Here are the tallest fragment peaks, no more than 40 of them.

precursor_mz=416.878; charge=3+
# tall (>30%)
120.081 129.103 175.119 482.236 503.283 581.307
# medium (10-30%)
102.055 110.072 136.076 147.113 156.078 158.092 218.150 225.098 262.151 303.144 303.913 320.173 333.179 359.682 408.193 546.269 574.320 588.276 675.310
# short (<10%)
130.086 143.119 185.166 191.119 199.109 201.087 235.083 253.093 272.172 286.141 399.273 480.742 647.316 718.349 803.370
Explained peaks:
y1 +K 147.113
y2 +A 218.150
y3 +D 333.179
y5 +GI 503.283
y6 +A 574.320
b2 +YR 320.173
b4 +PE 546.269
b5 +E 675.310
b7 +AG 803.370
y1-H2O 129.103
y1-NH3 130.086
y8-NH3++ 408.193
b2-NH3 303.144
a5 647.316
int(GID) 286.141
E immonium 102.055
Y immonium 136.076
Leading candidate: YRPEEAGIDAK
P(correct): 0.99
Modified residues: none
Calculated mass: 1247.6146 Da
Share of listed intensity explained: 46%
Cleavages seen: 8 of 10
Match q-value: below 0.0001
Protein match: Pleckstrin homology domain containing, family A member 5 (Plekha5, E9Q6H8)
Species: Mus musculus

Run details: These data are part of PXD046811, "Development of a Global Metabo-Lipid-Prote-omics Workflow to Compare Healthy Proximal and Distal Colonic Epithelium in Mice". Sample organism: Mus musculus. Recorded for this sample: genotype: wild type; health: healthy. Digestion: trypsin. Data were collected with HCD fragmentation on Q Exactive HF-X.